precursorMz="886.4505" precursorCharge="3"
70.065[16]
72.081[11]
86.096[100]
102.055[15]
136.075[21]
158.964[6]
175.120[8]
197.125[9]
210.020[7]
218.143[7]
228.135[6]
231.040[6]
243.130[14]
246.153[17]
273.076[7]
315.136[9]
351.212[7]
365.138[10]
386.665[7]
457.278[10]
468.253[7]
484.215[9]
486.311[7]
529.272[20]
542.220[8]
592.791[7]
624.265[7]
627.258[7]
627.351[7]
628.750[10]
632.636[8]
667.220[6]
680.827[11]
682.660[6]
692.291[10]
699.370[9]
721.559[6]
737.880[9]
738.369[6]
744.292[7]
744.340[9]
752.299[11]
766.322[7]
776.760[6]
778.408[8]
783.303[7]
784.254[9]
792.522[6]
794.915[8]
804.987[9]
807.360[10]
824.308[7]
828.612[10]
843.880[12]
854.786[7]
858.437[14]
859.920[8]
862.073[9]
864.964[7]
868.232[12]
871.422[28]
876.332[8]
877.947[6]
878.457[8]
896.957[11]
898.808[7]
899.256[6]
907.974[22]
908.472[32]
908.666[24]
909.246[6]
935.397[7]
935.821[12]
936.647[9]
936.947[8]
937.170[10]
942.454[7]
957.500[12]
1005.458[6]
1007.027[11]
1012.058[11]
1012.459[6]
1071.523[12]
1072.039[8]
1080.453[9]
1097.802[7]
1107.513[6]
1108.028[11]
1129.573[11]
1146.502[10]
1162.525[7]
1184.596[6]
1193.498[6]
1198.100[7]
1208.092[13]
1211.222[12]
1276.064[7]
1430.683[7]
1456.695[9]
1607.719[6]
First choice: EISADEVVPGDIIILEAGDAVPADAR, carrying a sodium ion in place of a proton (+21.982 Da) at an undetermined site
P(correct): 40%
Other contenders: -
Interpreted peaks:
ion	m/z
y(1)	175.120
y(2)	246.153
y(5)	529.272
y(7)	699.370
y(9)	871.422
y(10)	942.454
y(11)	1071.523
y(12)	1184.596
y(12)(2+)	592.791
y(18)(2+)	907.974
y(19)(2+)	957.500
y(20)(2+)	1007.027
y(24)(2+)	1208.092
b(2)	243.130
b(7)	744.340
b(6)-18	627.258
a(1)	102.055
immonium P	70.065
immonium V	72.081
immonium L/I	86.096
y(18)(2+)+i	908.472

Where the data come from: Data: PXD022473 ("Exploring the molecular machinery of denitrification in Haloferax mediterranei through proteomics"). The sample comes from Haloferax mediterranei ATCC 33500. Sample conditions: strain: R-4 (ATCC 33500); material: membrane fraction (detergent micelles); genotype: wild type; treatment: anaerobic with 50 mM nitrate (denitrifying); time: 6 days anaerobic incubation; medium: 20% salt water with 0.5% yeast extract; extract: Triton X-100 solubilised membrane proteins; method: reversed-phase peptide LC, positive ESI QTOF, Auto MS/MS. Proteins were proteolysed with trypsin. Fragmentation = CID.